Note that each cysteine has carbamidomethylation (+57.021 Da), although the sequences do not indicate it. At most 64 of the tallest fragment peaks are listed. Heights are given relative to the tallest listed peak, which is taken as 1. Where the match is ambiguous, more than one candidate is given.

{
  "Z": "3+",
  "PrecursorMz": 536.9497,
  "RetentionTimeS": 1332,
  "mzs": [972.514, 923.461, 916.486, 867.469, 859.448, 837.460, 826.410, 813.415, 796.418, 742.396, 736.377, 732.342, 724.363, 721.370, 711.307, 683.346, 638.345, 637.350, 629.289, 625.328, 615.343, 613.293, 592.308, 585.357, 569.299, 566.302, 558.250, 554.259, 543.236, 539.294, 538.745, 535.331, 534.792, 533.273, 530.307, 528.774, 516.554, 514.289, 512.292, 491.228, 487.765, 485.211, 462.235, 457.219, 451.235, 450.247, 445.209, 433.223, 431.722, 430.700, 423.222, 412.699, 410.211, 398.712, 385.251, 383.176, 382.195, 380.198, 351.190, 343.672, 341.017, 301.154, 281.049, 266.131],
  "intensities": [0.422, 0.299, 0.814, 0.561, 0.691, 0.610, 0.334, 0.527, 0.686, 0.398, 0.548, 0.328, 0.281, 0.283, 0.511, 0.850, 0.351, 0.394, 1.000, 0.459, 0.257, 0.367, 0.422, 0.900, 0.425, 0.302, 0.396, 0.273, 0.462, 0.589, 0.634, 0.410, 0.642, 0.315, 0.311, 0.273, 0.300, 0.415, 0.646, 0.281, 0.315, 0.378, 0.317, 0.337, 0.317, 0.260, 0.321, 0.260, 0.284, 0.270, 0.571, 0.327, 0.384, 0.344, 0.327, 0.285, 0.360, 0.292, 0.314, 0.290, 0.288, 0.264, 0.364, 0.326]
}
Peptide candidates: {"AKDNEAIAINDAVHK": "90%"}
Chemical formula: C68H113N21O24 | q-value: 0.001 | Precursor neutral mass: 1607.827 Da | Residues the ladder does not order: A1-E5, D11-K15
Peak identities: y7++ 398.712; b5 558.250; y5 569.299; b6 629.289; y6 683.346; b7-H2O 724.363; y7 796.418; b8 813.415; y8 867.469

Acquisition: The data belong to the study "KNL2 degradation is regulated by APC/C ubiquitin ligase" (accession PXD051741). The origin of the sample is Arabidopsis thaliana. Sample conditions: extract: IgG bead affinity purification, in-gel tryptic digest. Peptides were produced with trypsin as the protease. Instrument: maXis.